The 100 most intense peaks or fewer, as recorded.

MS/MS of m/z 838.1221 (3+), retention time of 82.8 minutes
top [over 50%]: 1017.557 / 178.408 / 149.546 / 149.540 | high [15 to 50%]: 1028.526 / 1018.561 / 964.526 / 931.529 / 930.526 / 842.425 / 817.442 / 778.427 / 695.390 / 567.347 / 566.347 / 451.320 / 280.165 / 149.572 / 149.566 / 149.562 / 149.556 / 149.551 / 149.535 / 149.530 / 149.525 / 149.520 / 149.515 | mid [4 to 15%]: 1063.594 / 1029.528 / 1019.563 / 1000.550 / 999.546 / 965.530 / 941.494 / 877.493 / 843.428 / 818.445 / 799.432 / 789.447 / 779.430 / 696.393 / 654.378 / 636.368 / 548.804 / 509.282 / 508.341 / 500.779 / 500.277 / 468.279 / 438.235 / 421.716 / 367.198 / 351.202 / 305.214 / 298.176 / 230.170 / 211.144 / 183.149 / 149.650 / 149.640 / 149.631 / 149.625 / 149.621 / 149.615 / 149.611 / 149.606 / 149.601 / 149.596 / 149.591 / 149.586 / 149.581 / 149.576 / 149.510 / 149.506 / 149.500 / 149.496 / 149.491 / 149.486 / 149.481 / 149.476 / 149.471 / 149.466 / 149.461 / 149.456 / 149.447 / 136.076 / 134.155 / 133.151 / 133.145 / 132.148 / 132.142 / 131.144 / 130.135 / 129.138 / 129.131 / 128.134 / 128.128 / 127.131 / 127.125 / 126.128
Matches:
1. [TMTpro]-YVSYISPLSAVSVM[Oxidation]EDK[TMTpro] - very high, 99%
Mods: a TMTpro tag on the N-terminus, oxidation on M14 and a TMTpro tag on K17; Molecular formula: C101[13C]14H184N20[15N]4O35S; Theoretical neutral mass: 2511.3428 Da; Backbone bonds with an ion: 11 of 16; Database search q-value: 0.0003; Species: Homo sapiens
Explained peaks: 126.13 (reporter), 127.13 (reporter), 127.13 (reporter), 128.13 (reporter), 128.13 (reporter), 129.13 (reporter), 129.14 (reporter), 130.14 (reporter), 131.14 (reporter), 132.14 (reporter), 132.15 (reporter), 133.15 (reporter), 133.15 (reporter), 134.16 (reporter), 136.08 (imm Y), 280.17 (ISP-H2O internal), 298.18 (ISP internal), 305.21 (whole tag), 421.72 (y4++), 451.32 (y1), 468.28 (b1), 566.35 (y2), 567.35 (y2 M+1), 636.37 (b3-H2O), 654.38 (b3), 695.39 (y3), 696.39 (y3 M+1), 778.43 (y4-CH4SO), 779.43 (y4-CH4SO M+1), 789.45 (a4), 799.43 (b4-H2O), 817.44 (b4), 818.45 (b4 M+1), 842.43 (y4), 843.43 (y4 M+1), 877.49 (y5-CH4SO), 930.53 (b5), 931.53 (b5 M+1), 941.49 (y5), 964.53 (y6-CH4SO), 965.53 (y6-CH4SO M+1), 999.55 (b6-H2O), 1000.55 (b6-H2O M+1), 1017.56 (b6), 1018.56 (b6 M+1), 1019.56 (b6 M+2), 1028.53 (y6), 1029.53 (y6 M+1), 1063.59 (y7-CH4SO)

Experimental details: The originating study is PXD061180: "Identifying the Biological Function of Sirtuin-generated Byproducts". Organism of origin: Homo sapiens. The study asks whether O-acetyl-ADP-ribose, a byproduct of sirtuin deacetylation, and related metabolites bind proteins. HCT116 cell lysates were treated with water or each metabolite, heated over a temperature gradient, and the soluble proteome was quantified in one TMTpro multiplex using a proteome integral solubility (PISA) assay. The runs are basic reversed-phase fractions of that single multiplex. The sample: strain: HCT116; material: cell lysate; extract: soluble fraction after 48-58 °C heat gradient; multiplexed treatments: water control, O-acetyl-ADP-ribose, ADP-ribose, nicotinamide, NAD, AMP (1 mM each). For digestion, trypsin was used. MS/MS on Orbitrap Fusion Lumos, fragmentation by HCD.